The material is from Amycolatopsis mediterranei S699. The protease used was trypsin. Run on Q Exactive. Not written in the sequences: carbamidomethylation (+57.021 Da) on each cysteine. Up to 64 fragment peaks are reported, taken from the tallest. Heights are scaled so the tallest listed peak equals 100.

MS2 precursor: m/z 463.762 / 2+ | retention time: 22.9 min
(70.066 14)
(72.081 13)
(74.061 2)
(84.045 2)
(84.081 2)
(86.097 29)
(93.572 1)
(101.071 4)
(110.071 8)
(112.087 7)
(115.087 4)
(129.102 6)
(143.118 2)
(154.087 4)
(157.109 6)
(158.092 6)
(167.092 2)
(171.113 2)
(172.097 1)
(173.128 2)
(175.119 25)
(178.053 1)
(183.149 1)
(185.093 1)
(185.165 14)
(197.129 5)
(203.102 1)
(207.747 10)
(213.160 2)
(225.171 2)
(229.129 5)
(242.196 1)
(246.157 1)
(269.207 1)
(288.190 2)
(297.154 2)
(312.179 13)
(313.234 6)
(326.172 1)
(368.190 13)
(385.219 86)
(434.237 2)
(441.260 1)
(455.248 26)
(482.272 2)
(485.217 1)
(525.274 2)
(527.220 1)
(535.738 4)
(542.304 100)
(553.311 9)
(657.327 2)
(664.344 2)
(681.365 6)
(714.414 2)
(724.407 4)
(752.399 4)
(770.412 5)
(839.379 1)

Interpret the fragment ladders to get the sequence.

Precursor record: m/z 463.762 | charge 2+ | neutral mass 925.509 Da.

From a start of water plus a proton (19.018), the y ions read from the C-terminal end:
y1 175.119: +156.101 = R
y2 246.157: +71.038 = A
y? 542.304: +296.147 = residues left unassigned
y? 657.327: +115.023 = D
y? 770.412: +113.085 = L/I
From the final y ion to the whole peptide (MH+): 156.10 = R

For the b series, read from the N-terminus and start from a proton (1.007):
b? 385.219: +384.212 = residues left unassigned
b? 482.272: +97.053 = P
b? 553.311: +71.039 = A
b? 681.365: +128.054 = Q
b? 752.399: +71.034 = A
Final b -> MH+ less water: 156.11 = R

The peptide matched here is RLDPAQAR; its mass is calculated as 925.509 Da. The mass differences alone cannot distinguish L from I.

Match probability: 99%
Peak annotations: 175.119 = y1; 246.157 = y2; 542.304 = y5; 657.327 = y6; 770.412 = y7; 385.219 = b3; 482.272 = b4; 553.311 = b5; 681.365 = b6; 752.399 = b7; 157.109 = y1-18; 158.092 = y1-17; 229.129 = y2-17; 525.274 = y5-17; 368.190 = b3-17; 664.344 = b6-17; 242.196 = a2; 724.407 = a7; 455.248 = prec-17^2; 297.154 = int(PAQ); 326.172 = int(LDP); 70.066 = imm(P); 84.045 = imm(Q-17); 86.097 = imm(L/I); 101.071 = imm(Q); 112.087 = imm(R-17)